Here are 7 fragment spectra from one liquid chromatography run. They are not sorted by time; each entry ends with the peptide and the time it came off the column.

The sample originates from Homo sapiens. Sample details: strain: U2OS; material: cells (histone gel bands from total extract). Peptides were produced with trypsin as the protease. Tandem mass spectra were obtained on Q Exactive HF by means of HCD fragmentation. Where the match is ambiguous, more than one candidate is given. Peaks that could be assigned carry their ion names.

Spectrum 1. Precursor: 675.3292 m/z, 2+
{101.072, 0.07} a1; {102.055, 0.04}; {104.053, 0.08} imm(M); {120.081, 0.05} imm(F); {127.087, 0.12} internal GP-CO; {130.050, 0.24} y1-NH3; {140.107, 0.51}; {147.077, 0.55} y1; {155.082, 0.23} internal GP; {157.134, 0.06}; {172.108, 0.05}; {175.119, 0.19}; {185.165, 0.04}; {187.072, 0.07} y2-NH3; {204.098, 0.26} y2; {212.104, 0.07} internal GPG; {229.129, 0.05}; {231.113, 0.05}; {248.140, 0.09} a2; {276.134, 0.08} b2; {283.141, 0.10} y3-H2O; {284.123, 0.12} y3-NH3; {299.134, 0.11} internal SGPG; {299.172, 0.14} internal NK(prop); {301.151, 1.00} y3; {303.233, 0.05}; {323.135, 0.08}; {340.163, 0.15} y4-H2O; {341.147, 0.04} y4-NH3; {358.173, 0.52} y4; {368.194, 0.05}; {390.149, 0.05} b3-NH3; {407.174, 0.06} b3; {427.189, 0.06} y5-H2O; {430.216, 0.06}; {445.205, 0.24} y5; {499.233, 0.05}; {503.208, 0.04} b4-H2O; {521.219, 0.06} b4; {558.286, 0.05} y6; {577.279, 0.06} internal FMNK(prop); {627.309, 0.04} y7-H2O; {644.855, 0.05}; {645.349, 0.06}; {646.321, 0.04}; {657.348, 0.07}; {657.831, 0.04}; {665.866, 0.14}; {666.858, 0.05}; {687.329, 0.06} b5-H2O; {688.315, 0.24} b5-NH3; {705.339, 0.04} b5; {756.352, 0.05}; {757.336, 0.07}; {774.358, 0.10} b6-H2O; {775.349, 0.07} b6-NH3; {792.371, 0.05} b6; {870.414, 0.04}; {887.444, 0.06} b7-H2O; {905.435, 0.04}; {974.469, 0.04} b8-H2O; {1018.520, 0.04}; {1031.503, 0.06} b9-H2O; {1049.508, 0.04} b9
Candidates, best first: {"QFMNK(prop)SLSGPGQ": "90%"}
Recorded at 52.1 min

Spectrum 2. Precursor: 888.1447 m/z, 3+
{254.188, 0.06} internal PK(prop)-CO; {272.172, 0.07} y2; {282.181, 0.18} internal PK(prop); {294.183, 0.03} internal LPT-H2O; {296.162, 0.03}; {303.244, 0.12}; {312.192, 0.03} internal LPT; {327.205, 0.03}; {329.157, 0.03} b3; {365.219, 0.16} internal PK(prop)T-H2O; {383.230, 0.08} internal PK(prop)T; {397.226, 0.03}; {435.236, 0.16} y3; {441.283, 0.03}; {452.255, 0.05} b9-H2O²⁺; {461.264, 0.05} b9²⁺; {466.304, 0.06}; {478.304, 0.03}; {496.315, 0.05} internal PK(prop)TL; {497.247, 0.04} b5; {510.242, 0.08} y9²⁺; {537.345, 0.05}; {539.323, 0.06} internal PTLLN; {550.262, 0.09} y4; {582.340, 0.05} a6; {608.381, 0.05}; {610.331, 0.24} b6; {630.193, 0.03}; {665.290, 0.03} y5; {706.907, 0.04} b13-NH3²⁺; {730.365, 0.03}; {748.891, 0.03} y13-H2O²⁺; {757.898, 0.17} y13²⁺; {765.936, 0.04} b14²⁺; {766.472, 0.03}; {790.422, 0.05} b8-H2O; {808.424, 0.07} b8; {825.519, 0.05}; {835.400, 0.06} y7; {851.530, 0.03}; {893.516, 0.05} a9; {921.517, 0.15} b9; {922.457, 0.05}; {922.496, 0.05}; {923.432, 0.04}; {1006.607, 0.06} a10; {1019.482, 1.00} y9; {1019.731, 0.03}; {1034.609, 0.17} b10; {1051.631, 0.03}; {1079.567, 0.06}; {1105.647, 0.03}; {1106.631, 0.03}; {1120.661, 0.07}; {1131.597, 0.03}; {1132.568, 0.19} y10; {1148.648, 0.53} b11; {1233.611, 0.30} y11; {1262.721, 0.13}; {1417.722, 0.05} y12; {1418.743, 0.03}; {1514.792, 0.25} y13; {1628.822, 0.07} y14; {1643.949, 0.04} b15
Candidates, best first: {"GRDPALPTLLNPK(prop)TLPSGLDDYPR": "90%"}
Recorded at 62.6 min

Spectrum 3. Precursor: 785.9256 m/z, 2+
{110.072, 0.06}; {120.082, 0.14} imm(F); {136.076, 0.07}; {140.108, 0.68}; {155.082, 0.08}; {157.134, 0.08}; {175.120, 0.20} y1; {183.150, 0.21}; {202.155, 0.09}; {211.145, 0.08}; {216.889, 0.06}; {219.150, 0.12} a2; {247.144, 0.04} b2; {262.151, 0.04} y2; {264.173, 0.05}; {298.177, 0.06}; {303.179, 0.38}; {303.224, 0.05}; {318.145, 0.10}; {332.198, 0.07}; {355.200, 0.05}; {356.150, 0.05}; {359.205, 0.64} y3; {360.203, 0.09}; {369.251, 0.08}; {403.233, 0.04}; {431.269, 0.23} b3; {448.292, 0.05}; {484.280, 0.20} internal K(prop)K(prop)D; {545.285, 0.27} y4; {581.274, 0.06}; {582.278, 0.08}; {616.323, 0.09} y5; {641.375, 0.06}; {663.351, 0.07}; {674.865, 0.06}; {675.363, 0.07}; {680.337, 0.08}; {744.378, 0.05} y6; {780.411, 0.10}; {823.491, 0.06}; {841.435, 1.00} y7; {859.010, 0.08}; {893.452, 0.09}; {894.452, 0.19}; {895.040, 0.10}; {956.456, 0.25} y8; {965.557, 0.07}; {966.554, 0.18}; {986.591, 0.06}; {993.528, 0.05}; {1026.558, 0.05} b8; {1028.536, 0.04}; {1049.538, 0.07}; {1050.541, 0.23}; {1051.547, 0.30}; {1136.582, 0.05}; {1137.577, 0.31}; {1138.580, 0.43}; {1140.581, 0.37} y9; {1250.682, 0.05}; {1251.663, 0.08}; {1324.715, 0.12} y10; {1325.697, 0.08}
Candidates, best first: {"VFK(prop)K(prop)DPQAWPSR": "90%"}
Recorded at 52.9 min

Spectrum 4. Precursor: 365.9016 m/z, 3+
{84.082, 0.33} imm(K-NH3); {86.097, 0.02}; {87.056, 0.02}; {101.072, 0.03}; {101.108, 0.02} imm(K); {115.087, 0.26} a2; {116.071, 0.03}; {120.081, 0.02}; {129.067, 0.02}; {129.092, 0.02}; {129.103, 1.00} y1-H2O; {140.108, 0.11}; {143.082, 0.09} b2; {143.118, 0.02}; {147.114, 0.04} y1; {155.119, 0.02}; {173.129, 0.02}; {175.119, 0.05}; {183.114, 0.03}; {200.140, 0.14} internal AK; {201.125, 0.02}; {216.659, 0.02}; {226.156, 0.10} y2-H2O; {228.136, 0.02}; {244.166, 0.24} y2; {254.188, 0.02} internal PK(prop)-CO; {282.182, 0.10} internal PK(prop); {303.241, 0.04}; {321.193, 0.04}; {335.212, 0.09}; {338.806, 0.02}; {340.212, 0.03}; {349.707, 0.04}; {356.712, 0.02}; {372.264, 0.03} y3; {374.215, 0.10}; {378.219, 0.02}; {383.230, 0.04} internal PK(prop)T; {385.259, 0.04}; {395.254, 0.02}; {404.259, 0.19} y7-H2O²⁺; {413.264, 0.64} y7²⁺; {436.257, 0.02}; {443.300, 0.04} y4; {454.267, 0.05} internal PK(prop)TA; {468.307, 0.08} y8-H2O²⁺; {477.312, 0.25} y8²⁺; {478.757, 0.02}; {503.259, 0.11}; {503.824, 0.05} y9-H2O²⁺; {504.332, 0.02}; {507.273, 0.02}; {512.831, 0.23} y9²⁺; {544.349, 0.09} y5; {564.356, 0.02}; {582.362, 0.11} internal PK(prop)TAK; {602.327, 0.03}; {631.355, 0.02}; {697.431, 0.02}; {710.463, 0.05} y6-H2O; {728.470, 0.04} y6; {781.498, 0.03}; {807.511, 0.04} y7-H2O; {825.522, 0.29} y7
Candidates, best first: {"AAKPK(prop)TAKPK": "90%"}
Recorded at 24.4 min

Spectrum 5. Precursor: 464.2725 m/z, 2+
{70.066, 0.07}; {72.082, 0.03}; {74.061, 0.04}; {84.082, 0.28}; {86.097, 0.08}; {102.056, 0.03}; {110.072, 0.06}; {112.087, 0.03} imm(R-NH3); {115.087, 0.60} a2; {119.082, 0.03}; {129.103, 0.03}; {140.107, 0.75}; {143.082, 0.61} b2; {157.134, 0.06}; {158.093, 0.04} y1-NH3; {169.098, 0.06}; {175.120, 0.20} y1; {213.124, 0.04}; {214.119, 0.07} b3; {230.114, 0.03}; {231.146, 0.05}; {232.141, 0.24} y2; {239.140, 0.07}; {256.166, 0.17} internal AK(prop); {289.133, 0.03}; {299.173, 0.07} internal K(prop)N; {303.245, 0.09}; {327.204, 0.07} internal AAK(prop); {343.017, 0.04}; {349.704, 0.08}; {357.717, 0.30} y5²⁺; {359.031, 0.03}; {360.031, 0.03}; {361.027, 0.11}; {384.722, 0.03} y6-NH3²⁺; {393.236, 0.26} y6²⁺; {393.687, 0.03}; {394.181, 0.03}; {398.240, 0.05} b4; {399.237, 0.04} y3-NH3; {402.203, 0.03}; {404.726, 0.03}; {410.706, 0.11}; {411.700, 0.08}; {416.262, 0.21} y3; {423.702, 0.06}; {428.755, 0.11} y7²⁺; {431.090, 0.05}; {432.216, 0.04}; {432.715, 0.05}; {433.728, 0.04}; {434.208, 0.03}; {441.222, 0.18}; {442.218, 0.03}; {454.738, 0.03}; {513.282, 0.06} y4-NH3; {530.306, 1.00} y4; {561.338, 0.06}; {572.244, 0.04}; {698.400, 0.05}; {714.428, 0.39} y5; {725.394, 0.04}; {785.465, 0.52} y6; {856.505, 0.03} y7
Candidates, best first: {"AAAK(prop)NK(prop)GR": "90%"}
Recorded at 28.5 min

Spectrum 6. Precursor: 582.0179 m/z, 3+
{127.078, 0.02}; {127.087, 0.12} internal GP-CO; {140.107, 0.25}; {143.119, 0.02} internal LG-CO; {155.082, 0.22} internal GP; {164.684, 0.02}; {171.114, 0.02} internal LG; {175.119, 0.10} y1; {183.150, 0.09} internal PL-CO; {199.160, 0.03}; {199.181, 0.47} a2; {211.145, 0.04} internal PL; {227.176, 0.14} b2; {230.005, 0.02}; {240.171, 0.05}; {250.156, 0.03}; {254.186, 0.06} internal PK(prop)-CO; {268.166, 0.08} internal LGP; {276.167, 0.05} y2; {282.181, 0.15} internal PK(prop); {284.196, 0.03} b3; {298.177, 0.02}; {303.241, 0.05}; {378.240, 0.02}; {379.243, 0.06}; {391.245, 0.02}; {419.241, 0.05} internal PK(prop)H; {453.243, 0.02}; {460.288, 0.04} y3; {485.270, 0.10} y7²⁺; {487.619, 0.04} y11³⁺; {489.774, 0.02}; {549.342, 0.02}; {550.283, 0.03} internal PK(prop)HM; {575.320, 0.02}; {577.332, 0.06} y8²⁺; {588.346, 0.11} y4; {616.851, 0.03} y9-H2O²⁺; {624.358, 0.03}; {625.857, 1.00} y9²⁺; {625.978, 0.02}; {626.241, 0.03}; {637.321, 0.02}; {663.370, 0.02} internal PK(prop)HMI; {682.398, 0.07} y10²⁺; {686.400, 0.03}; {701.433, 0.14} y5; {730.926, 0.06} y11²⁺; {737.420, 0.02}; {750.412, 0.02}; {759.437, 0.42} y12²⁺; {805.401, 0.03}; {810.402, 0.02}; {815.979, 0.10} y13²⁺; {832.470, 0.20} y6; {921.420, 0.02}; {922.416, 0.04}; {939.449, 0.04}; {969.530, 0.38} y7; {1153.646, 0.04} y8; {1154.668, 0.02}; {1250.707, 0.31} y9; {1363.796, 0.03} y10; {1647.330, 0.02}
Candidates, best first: {"ILGPLPK(prop)HMIQK(prop)TR": "90%"}
Recorded at 55.6 min

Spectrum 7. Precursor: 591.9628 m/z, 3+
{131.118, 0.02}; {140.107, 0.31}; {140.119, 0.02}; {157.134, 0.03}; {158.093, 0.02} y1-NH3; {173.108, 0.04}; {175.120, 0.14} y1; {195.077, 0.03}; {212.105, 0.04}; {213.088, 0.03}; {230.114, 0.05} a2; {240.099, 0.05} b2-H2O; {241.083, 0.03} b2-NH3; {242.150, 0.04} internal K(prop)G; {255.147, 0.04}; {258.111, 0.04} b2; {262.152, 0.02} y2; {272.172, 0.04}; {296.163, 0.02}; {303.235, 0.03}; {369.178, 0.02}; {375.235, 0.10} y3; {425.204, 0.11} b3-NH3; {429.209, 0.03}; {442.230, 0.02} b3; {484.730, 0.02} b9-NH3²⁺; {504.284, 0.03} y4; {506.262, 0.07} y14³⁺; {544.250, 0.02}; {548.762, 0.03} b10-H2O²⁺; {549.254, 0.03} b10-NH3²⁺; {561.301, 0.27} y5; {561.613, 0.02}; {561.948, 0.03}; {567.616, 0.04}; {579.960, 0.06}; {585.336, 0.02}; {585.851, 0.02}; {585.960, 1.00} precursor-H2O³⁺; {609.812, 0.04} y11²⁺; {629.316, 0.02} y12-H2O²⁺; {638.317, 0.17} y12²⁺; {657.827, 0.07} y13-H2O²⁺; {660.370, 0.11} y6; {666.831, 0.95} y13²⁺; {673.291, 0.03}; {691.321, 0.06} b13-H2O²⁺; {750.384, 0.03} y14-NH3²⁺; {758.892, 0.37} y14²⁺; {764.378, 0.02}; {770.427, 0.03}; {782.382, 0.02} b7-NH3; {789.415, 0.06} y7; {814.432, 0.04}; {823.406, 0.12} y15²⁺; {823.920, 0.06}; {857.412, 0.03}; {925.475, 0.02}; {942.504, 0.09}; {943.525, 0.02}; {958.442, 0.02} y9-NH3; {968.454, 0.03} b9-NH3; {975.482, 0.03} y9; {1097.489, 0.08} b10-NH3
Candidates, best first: {"QEK(prop)GGSRGEEVGELSR": "90%"}
Recorded at 36.4 min